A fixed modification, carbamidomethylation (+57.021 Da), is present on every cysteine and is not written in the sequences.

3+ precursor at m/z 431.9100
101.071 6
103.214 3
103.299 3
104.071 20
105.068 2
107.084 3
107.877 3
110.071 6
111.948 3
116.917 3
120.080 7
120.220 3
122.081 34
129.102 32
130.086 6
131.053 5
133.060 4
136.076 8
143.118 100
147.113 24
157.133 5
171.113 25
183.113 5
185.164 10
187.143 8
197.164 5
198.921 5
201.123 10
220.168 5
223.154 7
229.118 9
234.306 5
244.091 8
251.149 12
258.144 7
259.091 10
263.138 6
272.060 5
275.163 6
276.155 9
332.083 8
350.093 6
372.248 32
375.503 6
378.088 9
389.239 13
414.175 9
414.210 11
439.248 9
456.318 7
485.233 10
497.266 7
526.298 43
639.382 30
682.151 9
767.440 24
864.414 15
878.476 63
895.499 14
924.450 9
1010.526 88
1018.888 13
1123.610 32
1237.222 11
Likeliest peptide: AVLDQQIHLEK
Estimated confidence: 0.99
PTMs: none
Formula: C57H96N16O18
Theoretical neutral mass: 1292.7089 Da
Error: -0.5 ppm
Share of listed intensity explained: 64%
Bonds covered: 9 of 10
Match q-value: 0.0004
Taxon: Homo sapiens
Precursor neutral mass: 1292.708 Da
Peaks accounted for:
immonium Q: 101.071
immonium H: 110.071
y1-H2O: 129.102
y1-NH3: 130.086
a2: 143.118
y1: 147.113
b2: 171.113
int. LD-CO: 201.123
int. IH-CO: 223.154
int. LD: 229.118
int. DQ: 244.091
int. IH: 251.149
y2-H2O: 258.144
y2: 276.155
y3: 389.239
y7-H2O^2: 439.248
int. LDQQ: 485.233
y4: 526.298
y5: 639.382
y6: 767.440
y7-NH3: 878.476
y7: 895.499
y8: 1010.526
y9: 1123.610

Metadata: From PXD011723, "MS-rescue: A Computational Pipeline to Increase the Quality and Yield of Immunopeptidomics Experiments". The sample under study is from Homo sapiens. Immunopeptidomics of the Jurkat T-cell leukemia line, in which HLA class I peptides were isolated after cell lysis with different detergents at concentrations above or below their critical micelle concentration. The data serve to test a computational pipeline that refines peptide-spectrum assignment using the HLA allele binding specificities of the cell line. Experimental condition: strain: Jurkat; material: cells; health: T-cell acute lymphoblastic leukemia; treatment: lysis with sodium deoxycholate; dose: 0.25% (w/v); extract: HLA class I immunoprecipitation (W6/32); fraction: pooled odd fractions. The peptides went into the measurement without being digested by a protease. The instrument in this experiment was Orbitrap Fusion Lumos.